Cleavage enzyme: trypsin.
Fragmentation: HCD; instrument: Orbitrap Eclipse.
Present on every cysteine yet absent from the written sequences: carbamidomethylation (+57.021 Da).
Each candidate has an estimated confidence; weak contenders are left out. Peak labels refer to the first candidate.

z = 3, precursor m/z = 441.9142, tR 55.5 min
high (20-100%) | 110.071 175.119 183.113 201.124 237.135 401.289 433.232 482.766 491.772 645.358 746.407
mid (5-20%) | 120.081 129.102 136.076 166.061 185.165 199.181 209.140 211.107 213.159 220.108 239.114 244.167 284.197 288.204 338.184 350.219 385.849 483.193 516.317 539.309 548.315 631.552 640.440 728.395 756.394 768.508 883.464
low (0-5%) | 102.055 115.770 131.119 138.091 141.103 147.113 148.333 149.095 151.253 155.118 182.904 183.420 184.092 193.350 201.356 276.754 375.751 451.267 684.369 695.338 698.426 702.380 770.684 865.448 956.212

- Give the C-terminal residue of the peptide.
  Arginine, written R.

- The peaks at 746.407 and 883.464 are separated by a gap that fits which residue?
  The gap equals 137.057 and corresponds to histidine (H), which has a residue mass of 137.059.

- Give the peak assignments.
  {"y1": 175.12, "y2": 288.20, "y3": 401.29, "y4": 516.32, "y5": 645.36, "y6": 746.41, "y7": 883.46, "y8^2+": 491.77, "y9^2+": 548.32, "y6-18": 728.40, "y7-18": 865.45, "y7-18^2+": 433.23, "y8-18^2+": 482.77, "y9-18^2+": 539.31, "b2-18": 211.11, "a1": 102.06, "a2": 201.12, "internal-VI-28": 185.17, "internal-VH-28": 209.14, "internal-VI": 213.16, "internal-VH": 237.14, "internal-HT": 239.11, "internal-VHT": 338.18, "internal-IVH": 350.22, "internal-IVHT": 451.27, "imm H": 110.07}

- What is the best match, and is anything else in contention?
  EVIVHTEDIIR [0.99]

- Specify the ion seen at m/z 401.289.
  m/z 401.289 is y3: the last 3 residues (IIR), charge 1+.

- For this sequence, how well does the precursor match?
  Calculated m/z 441.9137 implies an error of +1.0 ppm.